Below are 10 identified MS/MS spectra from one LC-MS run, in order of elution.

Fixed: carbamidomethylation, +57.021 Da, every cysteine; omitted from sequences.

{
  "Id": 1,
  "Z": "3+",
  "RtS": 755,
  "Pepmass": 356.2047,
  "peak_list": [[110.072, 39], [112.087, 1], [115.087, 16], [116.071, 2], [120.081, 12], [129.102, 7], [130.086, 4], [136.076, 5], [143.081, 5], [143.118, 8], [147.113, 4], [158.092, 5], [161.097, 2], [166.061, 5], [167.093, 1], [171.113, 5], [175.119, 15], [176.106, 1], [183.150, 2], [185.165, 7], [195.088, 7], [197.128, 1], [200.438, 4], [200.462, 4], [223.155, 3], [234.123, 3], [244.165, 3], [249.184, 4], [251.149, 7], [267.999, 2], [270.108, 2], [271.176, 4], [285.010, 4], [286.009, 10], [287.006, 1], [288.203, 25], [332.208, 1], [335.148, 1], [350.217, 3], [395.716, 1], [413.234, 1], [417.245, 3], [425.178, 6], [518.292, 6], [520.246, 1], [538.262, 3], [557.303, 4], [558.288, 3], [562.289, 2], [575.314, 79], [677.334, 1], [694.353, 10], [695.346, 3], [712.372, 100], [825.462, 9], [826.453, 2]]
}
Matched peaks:
y1+	175.119
y2+	288.203
y3+	417.245
y4+	518.292
y5+	575.314
y6+	712.372
y7+	825.462
y7++	413.234
b2+	143.081
y1-NH3+	158.092
y2-NH3+	271.176
y5-H2O+	557.303
y5-NH3+	558.288
y6-NH3+	695.346
a2+	115.087
internal AV-CO	143.118
internal HG-CO	167.093
internal AV	171.113
internal HG	195.088
internal IH-CO	223.155
internal IH	251.149
internal VIH	350.217
internal HGTE	425.178
immonium H	110.072
immonium R-NH3	112.087
Best hit: AAVIHGTELR
Confidence in the match: 99%

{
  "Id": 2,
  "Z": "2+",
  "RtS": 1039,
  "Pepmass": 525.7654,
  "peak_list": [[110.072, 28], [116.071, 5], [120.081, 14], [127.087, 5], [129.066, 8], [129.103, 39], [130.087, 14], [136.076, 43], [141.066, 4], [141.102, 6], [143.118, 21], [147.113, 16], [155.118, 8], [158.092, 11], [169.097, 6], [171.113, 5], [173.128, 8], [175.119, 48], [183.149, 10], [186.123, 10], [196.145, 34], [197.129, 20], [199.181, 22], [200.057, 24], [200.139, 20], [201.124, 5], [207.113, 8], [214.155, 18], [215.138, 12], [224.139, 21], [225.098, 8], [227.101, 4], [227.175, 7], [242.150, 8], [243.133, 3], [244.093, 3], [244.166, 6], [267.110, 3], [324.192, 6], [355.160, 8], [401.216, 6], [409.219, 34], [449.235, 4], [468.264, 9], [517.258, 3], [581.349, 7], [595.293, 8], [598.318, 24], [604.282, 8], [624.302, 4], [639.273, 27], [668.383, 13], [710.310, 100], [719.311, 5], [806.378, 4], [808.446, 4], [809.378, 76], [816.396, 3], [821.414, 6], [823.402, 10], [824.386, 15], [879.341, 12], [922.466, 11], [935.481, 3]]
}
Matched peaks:
y1+	175.119
y3+	409.219
y5+	639.273
y6+	710.310
y7+	809.378
y8+	922.466
b2+	242.150
y1-NH3+	158.092
b2-H2O+	224.139
b3-NH3+	324.192
b6-H2O+	624.302
a2+	214.155
internal VA-CO	143.118
internal VA	171.113
immonium Y	136.076
Best hit: QLVADDYAR
Confidence in the match: 99%

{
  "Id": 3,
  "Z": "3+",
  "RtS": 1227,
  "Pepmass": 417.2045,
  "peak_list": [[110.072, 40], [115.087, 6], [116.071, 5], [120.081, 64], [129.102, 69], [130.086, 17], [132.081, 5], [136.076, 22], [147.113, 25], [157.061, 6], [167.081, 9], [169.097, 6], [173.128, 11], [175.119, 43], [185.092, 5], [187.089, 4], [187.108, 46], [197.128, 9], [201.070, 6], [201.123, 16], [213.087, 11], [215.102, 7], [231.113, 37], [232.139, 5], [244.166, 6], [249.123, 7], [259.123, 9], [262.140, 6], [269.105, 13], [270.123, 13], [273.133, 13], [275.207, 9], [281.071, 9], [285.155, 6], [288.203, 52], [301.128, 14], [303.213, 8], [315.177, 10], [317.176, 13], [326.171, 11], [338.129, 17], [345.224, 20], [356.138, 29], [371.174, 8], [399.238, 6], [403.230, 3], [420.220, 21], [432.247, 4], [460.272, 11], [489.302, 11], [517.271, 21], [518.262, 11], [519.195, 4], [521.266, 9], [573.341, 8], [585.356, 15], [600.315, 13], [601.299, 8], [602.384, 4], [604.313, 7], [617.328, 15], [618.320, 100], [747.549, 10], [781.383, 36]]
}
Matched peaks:
y1+	175.119
y2+	232.139
y4+	420.220
y5+	521.266
y6+	618.320
y7+	781.383
b2+	201.123
y3-H2O+	315.177
y6-H2O+	600.315
y6-NH3+	601.299
a2+	173.128
internal SMH-H2O	338.129
internal SMH	356.138
immonium H	110.072
immonium Y	136.076
Best hit: LSMHYPTSTGR
Confidence in the match: 99%

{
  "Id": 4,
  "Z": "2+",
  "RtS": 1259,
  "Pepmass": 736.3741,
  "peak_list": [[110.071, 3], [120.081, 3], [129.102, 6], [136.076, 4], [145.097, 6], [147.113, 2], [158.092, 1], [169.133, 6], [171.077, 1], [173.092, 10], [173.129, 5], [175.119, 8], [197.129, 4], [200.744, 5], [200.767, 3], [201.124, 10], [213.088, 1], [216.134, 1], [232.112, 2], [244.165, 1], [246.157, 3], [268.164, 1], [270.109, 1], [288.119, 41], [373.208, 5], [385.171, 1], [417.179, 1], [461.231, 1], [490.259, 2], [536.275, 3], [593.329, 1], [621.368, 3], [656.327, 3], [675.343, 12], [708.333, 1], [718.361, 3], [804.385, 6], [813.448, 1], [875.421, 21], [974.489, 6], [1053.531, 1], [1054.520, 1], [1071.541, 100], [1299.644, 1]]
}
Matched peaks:
y1+	175.119
y4+	490.259
y6+	675.343
y7+	804.385
y8+	875.421
y9+	974.489
y10+	1071.541
y10++	536.275
y12+	1299.644
b2+	173.092
b3+	288.119
y1-NH3+	158.092
y10-H2O+	1053.531
y10-NH3+	1054.520
b3-H2O+	270.109
a2+	145.097
internal PV-CO	169.133
internal PV	197.129
internal PVA	268.164
Best hit: TADIPVAEGQSVER
Confidence in the match: 99%

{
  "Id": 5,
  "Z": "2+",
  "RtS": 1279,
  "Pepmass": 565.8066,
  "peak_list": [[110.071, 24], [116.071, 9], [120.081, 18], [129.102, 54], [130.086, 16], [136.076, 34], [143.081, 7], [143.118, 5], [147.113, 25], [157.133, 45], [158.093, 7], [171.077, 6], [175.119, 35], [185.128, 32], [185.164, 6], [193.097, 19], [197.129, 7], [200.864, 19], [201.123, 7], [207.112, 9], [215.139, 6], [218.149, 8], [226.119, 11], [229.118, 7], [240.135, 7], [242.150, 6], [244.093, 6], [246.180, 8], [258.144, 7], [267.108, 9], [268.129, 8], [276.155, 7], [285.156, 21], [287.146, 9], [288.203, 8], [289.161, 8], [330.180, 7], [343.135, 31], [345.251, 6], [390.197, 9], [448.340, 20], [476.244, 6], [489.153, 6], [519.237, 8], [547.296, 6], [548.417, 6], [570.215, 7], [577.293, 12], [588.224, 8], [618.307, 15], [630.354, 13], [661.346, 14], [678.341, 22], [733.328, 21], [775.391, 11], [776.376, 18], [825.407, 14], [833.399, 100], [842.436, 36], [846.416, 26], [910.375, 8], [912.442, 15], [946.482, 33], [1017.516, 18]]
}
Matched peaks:
y1+	147.113
y2+	246.180
y3+	345.251
y6+	661.346
y7+	776.376
y8+	833.399
y9+	946.482
y10+	1017.516
b2+	185.128
y1-H2O+	129.102
y1-NH3+	130.086
a2+	157.133
internal ALG	242.150
Best hit: LALGDNSDVVK
Confidence in the match: 99%
Another precursor seems to contribute: NGIIDVENEK, charge 2, m/z 565.79; its peaks: y2+ 276.155, b3+ 285.156, y3+ 390.197, y4+ 519.237, y5+ 618.307, y7+ 846.416

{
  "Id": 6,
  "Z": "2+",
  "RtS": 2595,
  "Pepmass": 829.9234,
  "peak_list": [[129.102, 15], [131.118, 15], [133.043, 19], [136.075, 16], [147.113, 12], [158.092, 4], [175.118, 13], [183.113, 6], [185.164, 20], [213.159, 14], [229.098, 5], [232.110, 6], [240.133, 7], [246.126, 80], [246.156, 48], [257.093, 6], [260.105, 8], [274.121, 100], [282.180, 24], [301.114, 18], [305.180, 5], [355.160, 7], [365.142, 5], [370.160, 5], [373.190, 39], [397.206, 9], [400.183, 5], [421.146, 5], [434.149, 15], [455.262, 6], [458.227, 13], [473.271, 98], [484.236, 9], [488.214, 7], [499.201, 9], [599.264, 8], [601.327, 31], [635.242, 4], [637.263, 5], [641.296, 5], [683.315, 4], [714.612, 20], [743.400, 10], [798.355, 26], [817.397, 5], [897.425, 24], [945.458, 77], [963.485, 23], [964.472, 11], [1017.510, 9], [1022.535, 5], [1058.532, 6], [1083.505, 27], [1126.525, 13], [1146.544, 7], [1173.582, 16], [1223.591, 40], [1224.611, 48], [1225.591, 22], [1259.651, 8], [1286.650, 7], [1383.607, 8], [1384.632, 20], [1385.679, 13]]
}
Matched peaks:
y1+	147.113
y3+	305.180
y5+	473.271
y7+	601.327
y9+	817.397
y11+	945.458
y13+	1173.582
y14+	1286.650
b2+	274.121
b3+	373.190
b10+	1058.532
y1-H2O+	129.102
y5-H2O+	455.262
a2+	246.126
internal CV-CO	232.110
internal APA	240.133
internal CV	260.105
internal CVID	488.214
immonium C(cam)	133.043
Best hit: LCVIDIGATDGAPAASK
Confidence in the match: 99%
Another precursor seems to contribute: VLNSYWVAQDSSYK, charge 2, m/z 830.40; its peaks: b2+ 213.159, y3+ 397.206, y4+ 484.236, y5+ 599.264, y8+ 897.425, y9+ 1083.505

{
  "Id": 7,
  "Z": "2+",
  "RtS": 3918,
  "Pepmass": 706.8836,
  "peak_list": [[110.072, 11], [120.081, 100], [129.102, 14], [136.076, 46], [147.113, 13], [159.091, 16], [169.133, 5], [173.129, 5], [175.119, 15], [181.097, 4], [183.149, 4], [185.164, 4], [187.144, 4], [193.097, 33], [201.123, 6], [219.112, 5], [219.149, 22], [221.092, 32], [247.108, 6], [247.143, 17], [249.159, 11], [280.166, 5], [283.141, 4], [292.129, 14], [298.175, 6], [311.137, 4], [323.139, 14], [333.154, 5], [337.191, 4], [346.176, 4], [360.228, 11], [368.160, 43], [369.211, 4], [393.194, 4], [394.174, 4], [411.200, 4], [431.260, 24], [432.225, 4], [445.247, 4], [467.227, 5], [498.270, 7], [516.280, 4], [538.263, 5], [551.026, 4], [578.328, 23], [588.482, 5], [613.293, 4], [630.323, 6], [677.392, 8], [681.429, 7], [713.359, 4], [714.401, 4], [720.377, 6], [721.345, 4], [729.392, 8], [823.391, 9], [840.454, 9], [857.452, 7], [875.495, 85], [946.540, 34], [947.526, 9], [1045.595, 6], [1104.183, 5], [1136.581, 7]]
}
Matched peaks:
y1+	147.113
y3+	360.228
y4+	431.260
y5+	578.328
y6+	677.392
y8+	875.495
y9+	946.540
y10+	1045.595
b2+	221.092
b3+	368.160
b4+	467.227
b5+	538.263
y1-H2O+	129.102
a2+	193.097
internal TV-CO	173.129
internal TV	201.123
internal FA	219.112
internal FV-CO	219.149
internal FV	247.143
internal PTV-H2O	280.166
internal YF-CO	283.141
internal PTV	298.175
internal YF	311.137
internal FAN	333.154
internal VAPT	369.211
internal VFAN	432.225
internal PTVFA	516.280
internal PTVFAN	630.323
immonium F	120.081
immonium Y	136.076
Best hit: GYFVAPTVFANVK
Confidence in the match: 99%

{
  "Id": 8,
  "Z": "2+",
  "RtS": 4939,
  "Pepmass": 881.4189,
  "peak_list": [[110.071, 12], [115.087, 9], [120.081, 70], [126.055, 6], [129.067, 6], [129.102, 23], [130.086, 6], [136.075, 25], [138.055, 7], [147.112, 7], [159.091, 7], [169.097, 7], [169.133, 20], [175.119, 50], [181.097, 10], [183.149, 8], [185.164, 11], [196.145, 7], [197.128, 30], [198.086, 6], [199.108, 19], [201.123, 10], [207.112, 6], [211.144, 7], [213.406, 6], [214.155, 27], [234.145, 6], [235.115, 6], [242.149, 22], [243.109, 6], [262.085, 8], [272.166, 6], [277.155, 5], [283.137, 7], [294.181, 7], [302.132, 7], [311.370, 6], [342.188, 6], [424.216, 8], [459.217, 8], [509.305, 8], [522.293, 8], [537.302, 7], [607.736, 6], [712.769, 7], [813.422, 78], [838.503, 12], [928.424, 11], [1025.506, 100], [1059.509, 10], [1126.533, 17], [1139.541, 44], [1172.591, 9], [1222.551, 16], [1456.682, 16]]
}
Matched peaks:
y1+	175.119
y7+	813.422
y9+	1025.506
y10+	1139.541
b2+	242.149
y13-CH4SO+	1456.682
b4-NH3+	459.217
a2+	214.155
internal LS	201.123
internal M(ox)N	262.085
immonium F	120.081
Best hit: QLSFM(ox)NPDGSFSLFR
Confidence in the match: 90%

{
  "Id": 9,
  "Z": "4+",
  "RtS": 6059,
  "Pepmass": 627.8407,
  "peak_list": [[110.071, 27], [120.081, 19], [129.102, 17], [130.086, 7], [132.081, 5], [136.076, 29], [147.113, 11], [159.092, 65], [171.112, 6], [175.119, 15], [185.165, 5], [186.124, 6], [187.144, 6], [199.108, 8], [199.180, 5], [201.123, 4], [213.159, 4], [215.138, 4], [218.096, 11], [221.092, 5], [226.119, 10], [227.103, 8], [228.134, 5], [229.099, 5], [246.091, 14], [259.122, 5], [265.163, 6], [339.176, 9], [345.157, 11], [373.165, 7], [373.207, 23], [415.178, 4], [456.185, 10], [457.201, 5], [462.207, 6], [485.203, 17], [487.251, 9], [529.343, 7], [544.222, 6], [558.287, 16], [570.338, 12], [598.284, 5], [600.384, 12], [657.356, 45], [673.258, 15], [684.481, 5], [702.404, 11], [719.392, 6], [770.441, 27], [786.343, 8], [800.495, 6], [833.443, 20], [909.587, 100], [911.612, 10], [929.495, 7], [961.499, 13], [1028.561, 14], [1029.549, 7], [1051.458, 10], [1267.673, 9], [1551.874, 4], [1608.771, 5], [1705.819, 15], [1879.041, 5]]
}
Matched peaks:
y1+	175.119
y5+	570.338
y11+	1267.673
y13++	719.392
y17+	1879.041
b2+	221.092
b18-NH3++	961.499
immonium H	110.071
immonium F	120.081
immonium Y	136.076
Best hit: YGNPTPSQILGLHFDVAKPGQLR
Confidence in the match: 90%

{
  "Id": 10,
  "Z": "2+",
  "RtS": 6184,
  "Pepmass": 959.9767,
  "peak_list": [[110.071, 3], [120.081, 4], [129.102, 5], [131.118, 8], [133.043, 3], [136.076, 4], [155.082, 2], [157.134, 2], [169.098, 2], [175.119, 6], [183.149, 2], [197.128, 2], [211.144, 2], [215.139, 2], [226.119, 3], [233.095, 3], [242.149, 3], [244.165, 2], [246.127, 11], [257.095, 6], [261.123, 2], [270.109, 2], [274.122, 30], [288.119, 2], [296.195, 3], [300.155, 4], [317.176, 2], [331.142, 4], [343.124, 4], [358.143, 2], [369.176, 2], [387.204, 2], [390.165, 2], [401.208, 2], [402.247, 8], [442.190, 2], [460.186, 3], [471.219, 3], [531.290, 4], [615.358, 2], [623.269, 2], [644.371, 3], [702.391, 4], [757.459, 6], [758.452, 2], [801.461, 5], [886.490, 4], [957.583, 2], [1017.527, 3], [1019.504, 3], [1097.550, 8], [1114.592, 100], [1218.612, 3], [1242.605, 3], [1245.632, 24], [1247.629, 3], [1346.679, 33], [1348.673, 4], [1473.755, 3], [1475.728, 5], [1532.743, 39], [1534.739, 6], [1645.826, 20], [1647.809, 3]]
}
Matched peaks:
y1+	175.119
y3+	402.247
y4+	531.290
y5+	644.371
y6+	757.459
y7+	886.490
y9+	1114.592
y10+	1245.632
y11+	1346.679
y12+	1475.728
y13+	1532.743
y14+	1645.826
b2+	274.122
b3+	387.204
a2+	246.127
internal TM	233.095
internal GET-H2O	270.109
internal GET	288.119
internal IGE	300.155
internal CIG	331.142
internal PME	358.143
internal CIGE	460.186
immonium C(cam)	133.043
Best hit: ICIGETMPMELIENLR
Confidence in the match: 99%

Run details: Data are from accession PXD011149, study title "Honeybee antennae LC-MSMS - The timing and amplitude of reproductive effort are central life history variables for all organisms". Organism of origin: Apis mellifera. The study asks why honey bees selected for royal jelly production raise far more queens, focusing on sensory differences in nurse bees. Antennal proteomes of nurse bees from unselected Italian bees and royal jelly bees (3 colonies each) were compared by label-free quantification. Nurse bee antennae homogenized in liquid nitrogen, urea/thiourea/CHAPS lysis, trypsin digestion, high pH reversed-phase fractionation into 7 fractions; nano-LC-MS/MS on Q Exactive HF with EASY-nLC 1200; label-free quantification in PEAKS. Cleavage enzyme: trypsin.